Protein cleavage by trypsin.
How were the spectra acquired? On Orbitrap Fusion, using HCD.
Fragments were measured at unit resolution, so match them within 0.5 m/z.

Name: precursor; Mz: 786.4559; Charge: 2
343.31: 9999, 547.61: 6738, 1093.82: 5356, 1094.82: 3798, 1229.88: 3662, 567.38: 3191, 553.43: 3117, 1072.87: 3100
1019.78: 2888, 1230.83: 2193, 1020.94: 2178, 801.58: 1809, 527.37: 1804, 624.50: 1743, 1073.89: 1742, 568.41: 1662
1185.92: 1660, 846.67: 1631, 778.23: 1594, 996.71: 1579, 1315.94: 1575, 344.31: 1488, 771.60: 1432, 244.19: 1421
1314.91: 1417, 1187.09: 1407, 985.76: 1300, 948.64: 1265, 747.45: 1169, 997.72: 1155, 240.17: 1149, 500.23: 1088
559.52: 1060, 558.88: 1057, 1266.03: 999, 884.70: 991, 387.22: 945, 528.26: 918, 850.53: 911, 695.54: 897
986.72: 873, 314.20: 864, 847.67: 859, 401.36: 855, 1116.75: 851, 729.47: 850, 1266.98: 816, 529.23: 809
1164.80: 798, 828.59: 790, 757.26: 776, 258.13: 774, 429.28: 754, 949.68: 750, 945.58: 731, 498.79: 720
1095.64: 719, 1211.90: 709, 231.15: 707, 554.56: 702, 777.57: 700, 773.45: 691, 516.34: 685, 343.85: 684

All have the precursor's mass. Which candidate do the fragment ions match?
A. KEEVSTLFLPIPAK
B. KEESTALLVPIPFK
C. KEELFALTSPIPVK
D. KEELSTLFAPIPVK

The peptide is KEELSTLFAPIPVK (D).

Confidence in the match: very strong
Annotation: b2-18 = 240.17, b2 = 258.13, y3 = 343.31, b3 = 387.22, b7^2 = 401.36, b4 = 500.23, y5 = 553.43, y5 isotope = 554.56, a5 = 559.52, y6 = 624.50, y7 = 771.60, a7 = 773.45, precursor-18^2 = 777.57, b7 = 801.58, y8 = 884.70, b8 = 948.64, b8 isotope = 949.68, y9 = 985.76, y9 isotope = 986.72, b9 = 1019.78, b9 isotope = 1020.94, y10 = 1072.87, y10 isotope = 1073.89, b10 = 1116.75, y11 = 1185.92, y11 isotope = 1187.09, b11-18 = 1211.90, b11 = 1229.88, b11 isotope = 1230.83, y12 = 1314.91